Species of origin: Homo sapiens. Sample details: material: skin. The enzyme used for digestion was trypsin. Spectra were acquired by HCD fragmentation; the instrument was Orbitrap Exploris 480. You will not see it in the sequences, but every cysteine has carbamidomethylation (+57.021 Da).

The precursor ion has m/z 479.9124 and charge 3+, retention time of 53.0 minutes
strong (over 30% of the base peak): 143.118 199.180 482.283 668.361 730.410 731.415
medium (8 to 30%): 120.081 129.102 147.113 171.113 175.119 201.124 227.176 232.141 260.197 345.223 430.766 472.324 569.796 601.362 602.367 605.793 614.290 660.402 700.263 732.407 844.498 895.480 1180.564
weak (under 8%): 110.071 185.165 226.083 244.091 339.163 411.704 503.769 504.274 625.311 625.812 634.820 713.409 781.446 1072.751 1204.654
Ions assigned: 175.119 y1, 232.141 y2, 345.223 y3, 482.283 y4, 668.361 y5, 781.446 y6, 895.480 y7, 569.796 y9(2+), 171.113 b2, 503.769 y8-NH3(2+), 625.311 y10-H2O(2+), 625.812 y10-NH3(2+), 143.118 a2, 110.071 imm(H), 504.274 y8-NH3(2+)+i
Match: GLEDQNLWHIGR
Probability: 0.99
Calculated mass: 1436.7161 Da | Error: -0.5 ppm | Matched intensity: 36% | Bonds covered: 9 of 11 | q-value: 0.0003 | Organism: Homo sapiens | Precursor neutral mass: 1436.715 Da | Order taken from the database: G1-L2, D4-Q5